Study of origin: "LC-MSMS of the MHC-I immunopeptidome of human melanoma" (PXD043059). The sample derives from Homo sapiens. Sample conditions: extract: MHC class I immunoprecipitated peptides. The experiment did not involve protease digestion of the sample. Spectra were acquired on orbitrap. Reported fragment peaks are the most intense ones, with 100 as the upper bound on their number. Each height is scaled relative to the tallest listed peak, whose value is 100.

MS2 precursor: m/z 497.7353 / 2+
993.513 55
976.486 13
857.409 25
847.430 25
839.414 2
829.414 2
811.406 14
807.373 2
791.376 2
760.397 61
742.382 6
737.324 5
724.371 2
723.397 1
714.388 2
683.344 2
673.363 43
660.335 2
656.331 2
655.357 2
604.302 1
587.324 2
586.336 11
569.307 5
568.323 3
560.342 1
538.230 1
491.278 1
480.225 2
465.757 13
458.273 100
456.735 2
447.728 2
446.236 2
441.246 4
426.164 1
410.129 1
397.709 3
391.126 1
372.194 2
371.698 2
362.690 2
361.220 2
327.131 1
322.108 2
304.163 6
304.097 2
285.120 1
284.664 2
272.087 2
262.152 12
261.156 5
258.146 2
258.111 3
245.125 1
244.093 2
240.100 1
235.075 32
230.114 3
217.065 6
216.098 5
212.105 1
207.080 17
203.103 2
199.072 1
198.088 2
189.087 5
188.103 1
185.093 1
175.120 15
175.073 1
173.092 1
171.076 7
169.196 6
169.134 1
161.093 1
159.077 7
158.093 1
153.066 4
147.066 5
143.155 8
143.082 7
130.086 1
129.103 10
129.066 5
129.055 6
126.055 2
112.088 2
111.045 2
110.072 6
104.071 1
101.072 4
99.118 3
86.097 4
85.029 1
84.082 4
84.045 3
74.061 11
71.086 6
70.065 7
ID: M[Oxidation]SSSQPVSR (confidence 99%)
Calculated monoisotopic mass: 993.4549 Da | Error: +1.1 ppm | Cleavages seen: 8 of 8 | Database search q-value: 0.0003 | Protein match: Activating transcription factor 7-interacting protein 1 (ATF7IP, Q6VMQ6) | Protein's organism: Homo sapiens | Observed mass: 993.456 Da | Order not shown by the fragments: none
Assignments:
70.065	imm P
84.045	imm Q-NH3
101.072	imm Q
112.088	imm R-NH3
158.093	y1-NH3
171.076	b2-CH4SO
175.073	SS internal
175.120	y1
188.103	SQ-CO internal
198.088	SQ-H2O internal
207.080	a2
216.098	SQ internal
217.065	b2-H2O
235.075	b2
245.125	y2-NH3
258.111	b3-CH4SO
262.152	y2
284.664	y5-H2O(2+)
304.097	b3-H2O
322.108	b3
361.220	y3
371.698	y7-H2O(2+)
391.126	b4-H2O
441.246	y4-NH3
458.273	y4
568.323	y5-H2O
569.307	y5-NH3
586.336	y5
655.357	y6-H2O
673.363	y6
742.382	y7-H2O
760.397	y7
829.414	y8-H2O
847.430	y8